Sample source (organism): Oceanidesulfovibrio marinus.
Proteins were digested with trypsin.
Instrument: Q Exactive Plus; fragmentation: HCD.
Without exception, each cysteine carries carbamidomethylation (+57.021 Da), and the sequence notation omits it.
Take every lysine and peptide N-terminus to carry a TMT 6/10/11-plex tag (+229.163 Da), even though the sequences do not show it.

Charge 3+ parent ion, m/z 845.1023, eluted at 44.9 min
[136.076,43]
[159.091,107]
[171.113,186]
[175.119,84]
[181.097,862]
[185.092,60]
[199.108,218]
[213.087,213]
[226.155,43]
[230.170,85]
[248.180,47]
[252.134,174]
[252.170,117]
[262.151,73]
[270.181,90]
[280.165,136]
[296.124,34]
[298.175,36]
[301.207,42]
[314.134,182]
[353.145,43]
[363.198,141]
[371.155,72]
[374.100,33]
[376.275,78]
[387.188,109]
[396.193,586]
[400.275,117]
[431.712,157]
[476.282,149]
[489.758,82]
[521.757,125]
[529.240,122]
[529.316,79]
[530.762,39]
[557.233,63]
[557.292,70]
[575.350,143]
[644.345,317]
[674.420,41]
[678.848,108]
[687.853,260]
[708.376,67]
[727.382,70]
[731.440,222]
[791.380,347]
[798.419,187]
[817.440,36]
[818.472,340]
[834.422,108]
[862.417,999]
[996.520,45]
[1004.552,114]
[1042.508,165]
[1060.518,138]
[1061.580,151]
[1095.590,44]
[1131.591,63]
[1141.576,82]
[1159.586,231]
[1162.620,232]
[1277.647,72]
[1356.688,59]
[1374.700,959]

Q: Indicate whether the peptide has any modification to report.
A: Yes. To report: oxidation on M5.

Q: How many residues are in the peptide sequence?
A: Its length is 22 residues.

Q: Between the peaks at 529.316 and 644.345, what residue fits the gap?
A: The separation is 115.029, consistent with aspartate (D) at residue mass 115.027.

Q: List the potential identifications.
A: AVEDM[+15.9949]APTVPDTGWSGVVLTSR
Posterior probability: 0.99
Close rivals: none close

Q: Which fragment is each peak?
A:
159.091,imm W
171.113,PT-CO internal
175.119,y1
181.097,PT-H2O internal
185.092,PD-CO internal
199.108,PT internal
213.087,PD internal
230.170,intact tag
262.151,y2
280.165,PTV-H2O internal
296.124,PDT-H2O internal
298.175,PTV internal
301.207,b1
314.134,PDT internal
363.198,y3
371.155,PDTG internal
400.275,b2
476.282,y4
529.316,b3
557.233,PDTGW internal
575.350,y5
644.345,b4
674.420,y6
678.848,y13-H2O²⁺
687.853,y13²⁺
727.382,b5-CH4SO
731.440,y7
791.380,b5
798.419,b6-CH4SO
818.472,y8
834.422,a6
862.417,b6
996.520,b8-CH4SO
1004.552,y9
1042.508,b8-H2O
1060.518,b8
1061.580,y10
1095.590,b9-CH4SO
1131.591,a9
1141.576,b9-H2O
1159.586,b9
1162.620,y11
1277.647,y12
1356.688,y13-H2O
1374.700,y13

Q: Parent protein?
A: Methionine synthase (E8L03_04845, A0ABX6NCH0), residues 266 to 287; number of other genes with the same peptide: 1.

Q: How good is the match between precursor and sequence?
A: The theoretical m/z is 845.0984, which gives an error of +4.6 ppm.

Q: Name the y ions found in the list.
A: y1, y2, y3, y4, y5, y6, y7, y8, y9, y10, y11, y12 and y13.